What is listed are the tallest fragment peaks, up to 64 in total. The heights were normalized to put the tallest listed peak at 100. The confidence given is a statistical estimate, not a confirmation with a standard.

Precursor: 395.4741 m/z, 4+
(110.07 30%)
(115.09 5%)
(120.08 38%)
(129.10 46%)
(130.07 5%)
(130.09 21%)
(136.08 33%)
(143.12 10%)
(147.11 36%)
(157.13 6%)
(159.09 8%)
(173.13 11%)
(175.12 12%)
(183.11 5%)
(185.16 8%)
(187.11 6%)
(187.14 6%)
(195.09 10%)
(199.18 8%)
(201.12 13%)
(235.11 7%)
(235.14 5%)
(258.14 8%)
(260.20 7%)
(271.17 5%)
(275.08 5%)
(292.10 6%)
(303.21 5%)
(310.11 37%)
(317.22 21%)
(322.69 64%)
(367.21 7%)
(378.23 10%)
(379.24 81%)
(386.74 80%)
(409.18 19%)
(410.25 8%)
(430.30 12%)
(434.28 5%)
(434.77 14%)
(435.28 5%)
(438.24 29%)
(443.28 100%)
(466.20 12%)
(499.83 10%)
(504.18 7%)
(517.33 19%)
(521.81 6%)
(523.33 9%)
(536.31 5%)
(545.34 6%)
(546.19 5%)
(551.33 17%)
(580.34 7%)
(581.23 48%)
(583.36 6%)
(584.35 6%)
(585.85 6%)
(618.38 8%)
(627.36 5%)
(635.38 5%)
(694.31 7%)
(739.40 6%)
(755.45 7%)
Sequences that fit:
1. N[+0.9840]GHVGDIIARIERK (confidence 0.98)
Mods: deamidation on N1; Formula: C67H115N23O21; Theoretical neutral mass: 1577.8638 Da; Mass error: +2.2 ppm; Share of listed intensity explained: 49%; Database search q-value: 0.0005; Stretches of unproven order: N1-H3, A9-R10, I11-E12
Ion assignments:
443.28,y7++
386.74,y6++
581.23,b6
129.10,y1-H2O
310.11,b3
147.11,y1
110.07,Imm-H
130.09,y1-NH3
409.18,b4
434.77,y7-NH3++
466.20,b5
378.23,y6-NH3++
195.09,internal-GH
499.83,y8++
755.45,y6-NH3
694.31,b7
585.85,y10++
292.10,b3-H2O
545.34,y4
434.28,y7-H2O++
635.38,y11++
303.21,y2

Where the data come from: Sample conditions: organism: Homo sapiens; material: dental calculus (archaeological). Digestion of the proteins employed trypsin. The instrument was Q Exactive Plus, and the fragmentation method was HCD.